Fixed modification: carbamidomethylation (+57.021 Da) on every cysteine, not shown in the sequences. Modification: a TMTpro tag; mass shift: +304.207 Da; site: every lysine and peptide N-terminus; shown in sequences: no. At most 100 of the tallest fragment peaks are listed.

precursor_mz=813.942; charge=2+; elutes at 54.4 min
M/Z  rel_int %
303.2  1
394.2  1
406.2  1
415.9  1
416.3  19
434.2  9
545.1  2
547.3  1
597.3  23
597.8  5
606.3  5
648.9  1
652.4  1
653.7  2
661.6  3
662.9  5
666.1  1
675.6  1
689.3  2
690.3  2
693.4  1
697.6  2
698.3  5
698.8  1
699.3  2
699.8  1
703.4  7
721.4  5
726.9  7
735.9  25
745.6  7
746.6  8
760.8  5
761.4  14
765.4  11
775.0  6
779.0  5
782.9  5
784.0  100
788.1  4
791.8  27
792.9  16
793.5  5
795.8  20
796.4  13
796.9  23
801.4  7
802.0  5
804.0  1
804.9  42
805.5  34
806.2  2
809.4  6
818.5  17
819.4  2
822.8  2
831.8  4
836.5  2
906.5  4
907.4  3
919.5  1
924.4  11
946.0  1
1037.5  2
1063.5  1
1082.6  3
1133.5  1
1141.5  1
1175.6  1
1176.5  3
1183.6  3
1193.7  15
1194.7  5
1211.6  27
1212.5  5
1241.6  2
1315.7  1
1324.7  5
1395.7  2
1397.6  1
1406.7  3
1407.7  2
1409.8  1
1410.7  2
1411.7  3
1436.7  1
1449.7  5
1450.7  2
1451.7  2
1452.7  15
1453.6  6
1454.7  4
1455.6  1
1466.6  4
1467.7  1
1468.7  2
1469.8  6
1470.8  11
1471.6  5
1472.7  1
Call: ELRDTYEIAGR
Probability: 0.99
PTMs: only the fixed ones
Chemical formula: C64[13C]7H116N18[15N]2O23
Theoretical neutral mass: 1625.8698 Da
Backbone bonds with an ion: 9 of 10
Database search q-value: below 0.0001
Organism: Streptomyces formicae
Measured neutral mass: 1625.869 Da
Marked peaks: 804.9 -> p-H2O++, 1211.6 -> b7+, 597.3 -> y10++, 416.3 -> y4+, 818.5 -> b4+, 1193.7 -> y10+, 1452.7 -> b10+, 924.4 -> y8+, 434.2 -> b1+, 801.4 -> b4-NH3+, 703.4 -> b3+, 809.4 -> y7+, 1453.6 -> b10+ M+1, 1212.5 -> b7+ M+1, 1324.7 -> b8+, 906.5 -> y8-H2O+, 1176.5 -> y10-NH3+, 1183.6 -> a7+, 1082.6 -> b6+, 1395.7 -> b9+, 690.3 -> y6-H2O+, 819.4 -> b4+ M+1, 919.5 -> b5+, 303.2 -> y3+

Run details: The sample was obtained from Streptomyces formicae. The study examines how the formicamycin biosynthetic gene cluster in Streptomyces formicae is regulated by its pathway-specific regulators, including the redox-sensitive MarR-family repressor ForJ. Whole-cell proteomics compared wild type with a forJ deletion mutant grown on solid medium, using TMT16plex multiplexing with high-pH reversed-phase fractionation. The sample: material: whole-cell biomass; medium: SFM agar; time: 5 days growth. Protease used: trypsin. Mass spectrometer: Orbitrap Eclipse. Fragmentation method: CID. MS2 resolution: low (0.5 m/z tolerance).